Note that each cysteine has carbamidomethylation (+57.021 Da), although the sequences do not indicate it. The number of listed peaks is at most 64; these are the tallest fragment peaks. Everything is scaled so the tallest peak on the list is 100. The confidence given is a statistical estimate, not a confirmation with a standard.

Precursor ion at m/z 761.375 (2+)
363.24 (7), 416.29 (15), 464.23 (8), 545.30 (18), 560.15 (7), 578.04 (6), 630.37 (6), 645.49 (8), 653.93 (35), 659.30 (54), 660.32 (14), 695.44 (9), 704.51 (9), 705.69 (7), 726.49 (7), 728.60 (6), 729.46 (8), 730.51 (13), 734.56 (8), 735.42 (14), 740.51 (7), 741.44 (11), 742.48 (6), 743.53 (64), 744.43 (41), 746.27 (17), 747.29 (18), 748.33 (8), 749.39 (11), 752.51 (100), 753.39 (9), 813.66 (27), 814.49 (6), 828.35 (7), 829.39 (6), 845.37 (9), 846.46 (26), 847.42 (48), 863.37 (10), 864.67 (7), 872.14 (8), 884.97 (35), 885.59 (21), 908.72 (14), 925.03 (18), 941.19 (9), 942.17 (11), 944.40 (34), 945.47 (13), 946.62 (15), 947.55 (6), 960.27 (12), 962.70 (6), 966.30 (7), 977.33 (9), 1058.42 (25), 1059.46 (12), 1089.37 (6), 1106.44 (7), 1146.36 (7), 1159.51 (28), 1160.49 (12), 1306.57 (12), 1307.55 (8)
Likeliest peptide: NTFTNWVNEQLR
Confidence: firm
Matched intensity: 49%
Bond coverage: 8 of 11
Neutral mass: 1520.735 Da
Order not fixed by the main ion series: W6-V7, Q10-R12
Ion assignments:
416.29	y(3) +QLR
545.30	y(4) +E
659.30	y(5) +N
944.40	y(7) +WV
1058.42	y(8) +N
1159.51	y(9) +T
1306.57	y(10) +F
653.93	y(10)++
704.51	y(11)++ +T
363.24	b(3) +NTF
464.23	b(4) +T
863.37	b(7) +NWV
977.33	b(8) +N
1106.44	b(9) +E
695.44	y(11)-H2O++
560.15	b(5)-H2O
746.27	b(6)-H2O
747.29	b(6)-NH3
845.37	b(7)-H2O
1089.37	b(9)-NH3
752.51	precursor-H2O++
660.32	y(5) isotope
748.33	b(6)-NH3 isotope
945.47	y(7) isotope
1059.46	y(8) isotope
1160.49	y(9) isotope
1307.55	y(10) isotope

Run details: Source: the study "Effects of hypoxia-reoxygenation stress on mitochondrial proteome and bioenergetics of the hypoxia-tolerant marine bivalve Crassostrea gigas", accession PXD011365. Sample origin: Magallana gigas. Sample details: material: gill mitochondria; extract: phosphoprotein-enriched mitochondrial proteins. Peptides were generated by digestion with trypsin. Low-resolution MS/MS; allow 0.5 m/z on fragment masses.